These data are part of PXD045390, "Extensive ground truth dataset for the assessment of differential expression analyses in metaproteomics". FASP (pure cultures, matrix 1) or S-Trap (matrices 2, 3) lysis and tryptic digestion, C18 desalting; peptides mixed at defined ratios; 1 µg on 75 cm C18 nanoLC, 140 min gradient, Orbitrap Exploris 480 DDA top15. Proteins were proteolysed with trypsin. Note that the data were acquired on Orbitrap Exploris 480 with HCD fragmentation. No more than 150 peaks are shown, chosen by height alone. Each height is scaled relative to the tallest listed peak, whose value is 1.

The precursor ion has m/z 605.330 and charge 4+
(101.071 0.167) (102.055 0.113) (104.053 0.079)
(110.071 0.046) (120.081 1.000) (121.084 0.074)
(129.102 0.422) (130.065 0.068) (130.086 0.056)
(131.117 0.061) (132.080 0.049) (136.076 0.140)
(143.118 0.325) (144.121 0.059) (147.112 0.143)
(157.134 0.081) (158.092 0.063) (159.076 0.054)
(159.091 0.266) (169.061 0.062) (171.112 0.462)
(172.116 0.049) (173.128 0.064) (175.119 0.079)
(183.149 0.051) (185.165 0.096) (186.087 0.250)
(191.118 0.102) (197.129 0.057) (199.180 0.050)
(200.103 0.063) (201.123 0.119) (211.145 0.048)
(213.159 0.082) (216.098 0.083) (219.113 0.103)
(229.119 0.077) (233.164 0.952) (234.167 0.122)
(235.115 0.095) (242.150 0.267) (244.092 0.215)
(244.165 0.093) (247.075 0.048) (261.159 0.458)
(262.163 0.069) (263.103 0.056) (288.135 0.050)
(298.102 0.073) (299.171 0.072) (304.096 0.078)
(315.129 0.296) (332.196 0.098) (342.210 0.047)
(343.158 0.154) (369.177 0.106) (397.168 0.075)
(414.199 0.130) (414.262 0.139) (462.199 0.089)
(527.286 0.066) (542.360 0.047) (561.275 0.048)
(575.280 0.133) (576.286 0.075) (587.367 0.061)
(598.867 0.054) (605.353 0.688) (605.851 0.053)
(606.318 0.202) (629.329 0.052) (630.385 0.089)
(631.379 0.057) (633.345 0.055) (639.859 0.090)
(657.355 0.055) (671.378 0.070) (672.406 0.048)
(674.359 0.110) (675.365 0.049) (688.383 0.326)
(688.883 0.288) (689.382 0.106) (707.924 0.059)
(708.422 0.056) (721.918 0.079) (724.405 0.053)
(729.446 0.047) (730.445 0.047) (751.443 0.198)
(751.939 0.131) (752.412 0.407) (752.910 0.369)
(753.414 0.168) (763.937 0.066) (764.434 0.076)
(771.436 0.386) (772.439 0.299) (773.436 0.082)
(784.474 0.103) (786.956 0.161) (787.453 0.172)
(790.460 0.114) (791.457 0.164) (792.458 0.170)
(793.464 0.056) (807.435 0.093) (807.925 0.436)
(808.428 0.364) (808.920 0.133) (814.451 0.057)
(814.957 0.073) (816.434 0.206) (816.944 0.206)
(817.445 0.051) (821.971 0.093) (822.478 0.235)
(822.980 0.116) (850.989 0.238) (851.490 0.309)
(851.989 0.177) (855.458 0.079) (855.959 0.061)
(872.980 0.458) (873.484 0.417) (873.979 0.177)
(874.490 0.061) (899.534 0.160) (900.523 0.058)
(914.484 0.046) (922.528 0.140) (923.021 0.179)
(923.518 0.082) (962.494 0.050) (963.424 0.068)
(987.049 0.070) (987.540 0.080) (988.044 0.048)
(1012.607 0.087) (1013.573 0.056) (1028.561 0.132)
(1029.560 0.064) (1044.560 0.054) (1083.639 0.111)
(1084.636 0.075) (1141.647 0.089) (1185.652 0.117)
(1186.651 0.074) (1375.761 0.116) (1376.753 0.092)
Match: LFANEVLQGAPHIEDELKGPLK
Reliability: confident
Other possibilities: n/a
Mods: none; Bonds covered: 14 of 21; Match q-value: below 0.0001; Precursor neutral mass: 2417.291 Da; Order taken from the database: L1-F2, G9-A10, D15-L17, K18-L21
Fragment matches: {"120.081": "Imm-F", "233.164": "a2", "872.980": "y16++", "261.159": "b2", "807.925": "y15-NH3++", "129.102": "y1-H2O", "873.484": "y16++ 13C", "752.412": "y14++", "752.910": "y14++ 13C", "808.428": "y15-NH3++ 13C", "688.383": "y12++", "315.129": "internal-ANE", "688.883": "y12++ 13C", "816.434": "y15++", "873.979": "y16++ 13C2", "753.414": "y14++ 13C2", "101.071": "Imm-Q", "899.534": "y8", "147.112": "y1", "922.528": "y17++", "575.280": "b5", "1028.561": "y9", "414.199": "internal-ANEV", "234.167": "a2 13C", "1375.761": "y12", "102.055": "Imm-E", "674.359": "b6", "689.382": "y12++ 13C2", "332.196": "b3", "807.435": "y15-H2O++", "1376.753": "y12 13C", "639.859": "y11++", "462.199": "internal-FANE", "1141.647": "y10", "576.286": "b5 13C", "121.084": "Imm-F 13C", "299.171": "internal-LQG", "987.049": "y18++", "262.163": "b2 13C", "1029.560": "y9 13C", "130.086": "y1-NH3", "675.365": "b6 13C", "542.360": "y5", "110.071": "Imm-H"}